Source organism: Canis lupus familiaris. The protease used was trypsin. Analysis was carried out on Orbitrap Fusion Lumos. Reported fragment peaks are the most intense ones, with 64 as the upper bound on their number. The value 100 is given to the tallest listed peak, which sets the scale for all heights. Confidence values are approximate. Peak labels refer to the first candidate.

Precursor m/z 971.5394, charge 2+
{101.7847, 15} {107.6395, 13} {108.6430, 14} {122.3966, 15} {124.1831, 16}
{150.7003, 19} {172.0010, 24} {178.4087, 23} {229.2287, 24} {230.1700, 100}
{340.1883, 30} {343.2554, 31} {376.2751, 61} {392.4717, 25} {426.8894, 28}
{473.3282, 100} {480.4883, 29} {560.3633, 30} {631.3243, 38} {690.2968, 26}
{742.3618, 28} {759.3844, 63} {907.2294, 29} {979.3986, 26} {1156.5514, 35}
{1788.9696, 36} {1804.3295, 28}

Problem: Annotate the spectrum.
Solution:
- 376.2751: y1 +K[+229.1629]
- 473.3282: y2 +P
- 560.3633: y3 +S
- 631.3243: b4
- 759.3844: b5 +Q
- 1156.5514: b8 +YFS
- 742.3618: b5-NH3
- 230.1700: intact tag

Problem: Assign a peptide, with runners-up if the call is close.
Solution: [+229.1629]-ESGQQYFSIISPK[+229.1629]
Confidence in the match: 99%

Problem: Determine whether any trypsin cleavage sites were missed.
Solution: It has none.

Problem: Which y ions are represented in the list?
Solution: y1, y2 and y3.

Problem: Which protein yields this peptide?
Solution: Chromosome 15 C1orf50 homolog (C15H1orf50, A0A8C0QJS2), residues 181 to 193; it is shared, with other genes numbering 1.

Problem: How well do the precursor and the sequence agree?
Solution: The mass error is +1.5 ppm, as the calculated m/z is 971.5379.